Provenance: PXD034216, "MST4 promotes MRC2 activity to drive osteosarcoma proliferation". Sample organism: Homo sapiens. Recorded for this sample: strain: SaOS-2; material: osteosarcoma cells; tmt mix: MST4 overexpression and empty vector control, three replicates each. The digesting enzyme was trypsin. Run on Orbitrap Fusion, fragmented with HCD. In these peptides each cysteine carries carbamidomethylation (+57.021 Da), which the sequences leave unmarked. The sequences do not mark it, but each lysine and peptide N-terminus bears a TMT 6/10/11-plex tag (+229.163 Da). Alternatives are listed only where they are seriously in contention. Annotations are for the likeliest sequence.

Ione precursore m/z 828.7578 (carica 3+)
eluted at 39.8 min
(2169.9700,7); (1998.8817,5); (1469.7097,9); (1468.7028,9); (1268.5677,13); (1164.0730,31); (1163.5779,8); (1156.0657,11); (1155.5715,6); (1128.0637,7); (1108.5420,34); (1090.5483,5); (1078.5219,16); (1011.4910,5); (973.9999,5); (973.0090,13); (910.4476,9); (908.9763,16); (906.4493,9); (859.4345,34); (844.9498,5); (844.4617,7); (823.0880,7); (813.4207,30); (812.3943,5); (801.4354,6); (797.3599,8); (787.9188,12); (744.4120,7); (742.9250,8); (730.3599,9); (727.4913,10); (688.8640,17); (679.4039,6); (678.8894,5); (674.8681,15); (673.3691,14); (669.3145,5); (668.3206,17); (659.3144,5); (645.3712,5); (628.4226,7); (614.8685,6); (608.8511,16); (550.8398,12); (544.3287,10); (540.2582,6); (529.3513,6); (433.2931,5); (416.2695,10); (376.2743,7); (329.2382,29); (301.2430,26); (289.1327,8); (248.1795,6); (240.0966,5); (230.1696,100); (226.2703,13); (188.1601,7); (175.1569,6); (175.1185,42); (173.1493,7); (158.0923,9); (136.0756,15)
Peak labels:
m/z 175.1185: y1 +R
m/z 540.2582: y4 +YAM
m/z 668.3206: y5 +Q
m/z 797.3599: y6 +E
m/z 910.4476: y7 +L
m/z 1011.4910: y8 +T
m/z 1108.5420: y9 +P
m/z 1268.5677: y10 +C
m/z 813.4207: y11++ +K
m/z 906.4493: y13++ +AD
m/z 1078.5219: y16++ +SQE
m/z 329.2382: b1 +V
m/z 416.2695: b2 +S
m/z 544.3287: b3 +Q
m/z 673.3691: b4 +E
m/z 744.4120: b5 +A
m/z 859.4345: b6 +D
m/z 608.8511: b7++ +K
m/z 688.8640: b8++ +C
m/z 787.9188: b10++ +PT
m/z 844.4617: b11++ +L
m/z 908.9763: b12++ +E
m/z 973.0090: b13++ +Q
m/z 1155.5715: b16++ +YAM
m/z 158.0923: y1-NH3
m/z 289.1327: y2-NH3
m/z 301.2430: a1
m/z 645.3712: a4
m/z 823.0880: precursor-NH3+++
m/z 136.0756: imm(Y)
m/z 230.1696: whole tag
m/z 1156.0657: b16++ M+1
Proposed sequence: VSQEADKCPTLEQYAMR [99%]
Precursor mass error: -1.6 ppm; Intensity explained: 69%; Backbone bonds with an ion: 14 of 16